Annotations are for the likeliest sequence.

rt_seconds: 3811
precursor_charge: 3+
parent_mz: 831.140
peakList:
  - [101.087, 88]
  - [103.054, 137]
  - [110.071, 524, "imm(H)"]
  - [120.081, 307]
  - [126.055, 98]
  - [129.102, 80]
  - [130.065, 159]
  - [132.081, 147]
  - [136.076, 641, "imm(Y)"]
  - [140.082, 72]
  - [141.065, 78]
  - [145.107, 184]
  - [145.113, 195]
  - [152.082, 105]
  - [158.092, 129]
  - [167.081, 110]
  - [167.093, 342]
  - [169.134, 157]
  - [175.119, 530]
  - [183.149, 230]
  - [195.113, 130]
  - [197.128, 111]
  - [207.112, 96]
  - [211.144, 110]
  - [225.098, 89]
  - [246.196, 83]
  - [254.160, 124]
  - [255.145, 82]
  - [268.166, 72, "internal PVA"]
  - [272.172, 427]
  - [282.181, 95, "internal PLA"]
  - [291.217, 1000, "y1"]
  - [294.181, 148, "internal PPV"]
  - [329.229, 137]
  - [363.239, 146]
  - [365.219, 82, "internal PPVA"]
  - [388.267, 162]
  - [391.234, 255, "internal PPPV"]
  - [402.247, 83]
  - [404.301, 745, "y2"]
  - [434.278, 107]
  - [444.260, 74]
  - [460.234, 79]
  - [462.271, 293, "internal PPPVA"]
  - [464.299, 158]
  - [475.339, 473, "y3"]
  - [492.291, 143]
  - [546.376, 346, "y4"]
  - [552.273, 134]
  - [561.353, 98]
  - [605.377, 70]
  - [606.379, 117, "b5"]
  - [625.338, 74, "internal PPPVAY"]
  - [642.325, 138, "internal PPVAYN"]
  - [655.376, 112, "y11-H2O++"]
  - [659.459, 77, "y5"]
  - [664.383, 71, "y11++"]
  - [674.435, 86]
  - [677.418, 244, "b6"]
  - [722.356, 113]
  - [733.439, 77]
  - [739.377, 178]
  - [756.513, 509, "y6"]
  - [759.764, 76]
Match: [iTRAQ4plex]-APPPVAYNPIHSPSYPLAALK[iTRAQ4plex] (strong)
Formula: C113[13C]6H183N27[15N]2O29 | Calculated monoisotopic mass: 2490.3879 Da | Protein's organism: Homo sapiens | Order taken from the database: A1-V5, Y7-I10, H11-Y15

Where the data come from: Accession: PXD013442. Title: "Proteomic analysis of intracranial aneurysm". Sample from Homo sapiens. Sample details: material: brain vessel tissue; groups in itraq mix: control and three intracranial aneurysm subgroups (pooled). Enzyme: trypsin. The spectra come from LTQ Orbitrap, and fragmentation was by HCD.